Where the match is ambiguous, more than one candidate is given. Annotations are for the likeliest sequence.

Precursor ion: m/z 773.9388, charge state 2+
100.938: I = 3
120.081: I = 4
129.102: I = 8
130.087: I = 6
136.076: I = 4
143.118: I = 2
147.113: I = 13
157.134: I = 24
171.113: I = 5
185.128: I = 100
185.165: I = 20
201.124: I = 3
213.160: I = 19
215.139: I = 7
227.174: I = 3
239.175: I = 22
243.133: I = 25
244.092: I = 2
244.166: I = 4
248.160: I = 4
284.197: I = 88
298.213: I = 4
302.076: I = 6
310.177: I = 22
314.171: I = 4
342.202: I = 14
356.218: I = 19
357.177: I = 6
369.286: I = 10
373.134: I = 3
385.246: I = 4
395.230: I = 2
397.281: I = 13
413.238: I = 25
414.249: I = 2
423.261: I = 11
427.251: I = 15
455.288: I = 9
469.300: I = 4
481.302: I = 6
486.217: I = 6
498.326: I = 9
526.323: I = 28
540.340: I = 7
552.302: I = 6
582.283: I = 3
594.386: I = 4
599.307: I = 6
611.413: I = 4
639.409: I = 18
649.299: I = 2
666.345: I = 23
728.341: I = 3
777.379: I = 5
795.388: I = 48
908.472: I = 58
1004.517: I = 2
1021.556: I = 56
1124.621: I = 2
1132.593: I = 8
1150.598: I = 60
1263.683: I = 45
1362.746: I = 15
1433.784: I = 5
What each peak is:
| m/z | ion |
|---|---|
| 147.113 | y1 +K |
| 310.177 | y2 +Y |
| 423.261 | y3 +L |
| 552.302 | y4 +E |
| 666.345 | y5 +N |
| 795.388 | y6 +E |
| 908.472 | y7 +I |
| 1021.556 | y8 +L |
| 1150.598 | y9 +E |
| 1263.683 | y10 +L |
| 1362.746 | y11 +V |
| 1433.784 | y12 +A |
| 185.128 | b2 +IA |
| 284.197 | b3 +V |
| 397.281 | b4 +L |
| 526.323 | b5 +E |
| 639.409 | b6 +L |
| 1124.621 | b10 |
| 129.102 | y1-H2O |
| 130.087 | y1-NH3 |
| 777.379 | y6-H2O |
| 1132.593 | y9-H2O |
| 157.134 | a2 |
| 369.286 | a4 |
| 498.326 | a5 |
| 611.413 | a6 |
| 143.118 | AV-CO internal |
| 171.113 | AV internal |
| 185.165 | VL-CO internal |
| 213.160 | VL internal |
| 215.139 | LE-CO internal |
| 227.174 | LI internal |
| 243.133 | LE internal |
| 244.092 | EN internal |
| 342.202 | VLE internal |
| 356.218 | LEL internal |
| 357.177 | IEN internal |
| 373.134 | ENE internal |
| 413.238 | AVLE internal |
| 455.288 | VLEL internal |
| 469.300 | LELI internal |
| 486.217 | IENE internal |
| 136.076 | imm. Y |
Possible identities:
#1 IAVLELIENELYK 99%
Mods: none | Calculated monoisotopic mass: 1545.8654 Da | Error: -1.5 ppm | Share of listed intensity explained: 89% | Bonds covered: 12 of 12 | Observed mass: 1545.863 Da

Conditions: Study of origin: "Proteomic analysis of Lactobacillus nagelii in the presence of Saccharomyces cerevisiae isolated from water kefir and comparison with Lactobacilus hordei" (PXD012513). Conditions of this sample: organism: Liquorilactobacillus hordei; strain: TMW 1.1822; material: whole culture cells; treatment: none (single culture); time: 10 hour; medium: water kefir medium. The peptides come from proteins digested with trypsin. Fragmentation: HCD; instrument: Q Exactive HF.